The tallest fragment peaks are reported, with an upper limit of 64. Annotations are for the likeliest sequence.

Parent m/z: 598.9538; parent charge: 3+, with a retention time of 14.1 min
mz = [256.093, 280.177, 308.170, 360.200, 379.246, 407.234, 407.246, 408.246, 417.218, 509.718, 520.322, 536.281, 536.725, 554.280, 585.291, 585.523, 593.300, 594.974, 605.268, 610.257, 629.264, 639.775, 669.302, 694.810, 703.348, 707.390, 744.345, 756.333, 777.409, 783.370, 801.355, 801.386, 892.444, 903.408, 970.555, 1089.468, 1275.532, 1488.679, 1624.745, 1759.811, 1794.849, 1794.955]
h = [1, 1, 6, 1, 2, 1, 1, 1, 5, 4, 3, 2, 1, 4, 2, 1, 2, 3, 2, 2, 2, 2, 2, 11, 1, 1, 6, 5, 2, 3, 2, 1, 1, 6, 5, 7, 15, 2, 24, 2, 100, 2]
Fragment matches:
ion	m/z
y3	360.200
y4	417.218
y5	554.280
y6	669.302
y7	756.333
y8	903.408
y9^2	509.718
y10	1089.468
y12	1275.532
y13^2	694.810
y14^2	744.345
y15	1624.745
b3	308.170
b5	520.322
b9	892.444
y10-NH3^2	536.725
y12-H2O^2	629.264
b15-H2O	1488.679
a3	280.177
parent	1794.849
Putative peptide: GLHVLGEAN(+0.98)FSDHGANR (prob. 0.99)
PTMs: deamidation on N9 | Chemical formula: C76H115N25O26 | Monoisotopic mass: 1793.8445 Da | Mass error: -2.7 ppm | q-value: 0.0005 | Protein's organism: Akkermansia muciniphila | Observed mass: 1793.840 Da

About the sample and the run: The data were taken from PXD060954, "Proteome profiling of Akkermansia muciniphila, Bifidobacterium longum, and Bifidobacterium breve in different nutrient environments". Material from Akkermansia muciniphila ATCC BAA-835 was analysed. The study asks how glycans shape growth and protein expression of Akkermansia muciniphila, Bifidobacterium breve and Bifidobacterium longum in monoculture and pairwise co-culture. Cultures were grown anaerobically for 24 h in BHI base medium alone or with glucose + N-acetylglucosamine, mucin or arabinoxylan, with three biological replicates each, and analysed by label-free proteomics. Experimental condition: strain: ATCC BAA-835; treatment: monoculture; medium: BHI base medium; material: cell pellet; time: 24 h. The digestion used trypsin. Spectra from timsTOF Pro.